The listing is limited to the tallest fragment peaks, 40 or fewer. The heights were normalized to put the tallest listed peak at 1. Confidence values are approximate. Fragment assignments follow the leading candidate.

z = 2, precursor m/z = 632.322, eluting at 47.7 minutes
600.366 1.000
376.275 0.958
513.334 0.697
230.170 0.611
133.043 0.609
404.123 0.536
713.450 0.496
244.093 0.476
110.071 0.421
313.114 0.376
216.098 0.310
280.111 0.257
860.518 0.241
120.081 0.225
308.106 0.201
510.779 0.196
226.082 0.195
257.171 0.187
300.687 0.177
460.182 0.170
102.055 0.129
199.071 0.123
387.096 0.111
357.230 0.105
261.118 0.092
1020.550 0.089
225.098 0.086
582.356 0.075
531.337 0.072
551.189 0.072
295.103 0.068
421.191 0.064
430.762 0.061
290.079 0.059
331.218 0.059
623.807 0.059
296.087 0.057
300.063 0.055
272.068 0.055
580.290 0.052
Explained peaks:
mz,ion
102.06,immonium E
110.07,immonium H
120.08,immonium F
133.04,immonium C(cam)
216.10,a2
225.10,int. SH
226.08,b2-18
230.17,whole tag
244.09,b2
272.07,int. EC(cam)-18
280.11,int. C(cam)F-28
290.08,int. EC(cam)
308.11,int. C(cam)F
357.23,y4^2
376.28,y1
387.10,b3-17
404.12,b3
421.19,int. C(cam)FL
430.76,y5^2
510.78,y6^2
513.33,y2
551.19,b4
582.36,y3-18
600.37,y3
623.81,precursor-17^2
713.45,y4
860.52,y5
1020.55,y6
Proposed sequence: NEC(cam)FLSHK(tmt) - near certain
PTMs: carbamidomethylation on C3 and a TMT 6/10/11-plex tag on K8; Molecular formula: C52[13C]4H87N14[15N]O16S; Calculated monoisotopic mass: 1262.6280 Da; Bond coverage: 6 of 7; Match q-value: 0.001; Species: Bos taurus; Observed mass: 1262.629 Da

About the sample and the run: Sample from Bos taurus. The digestion used trypsin. Mass spectrometer used: Q Exactive.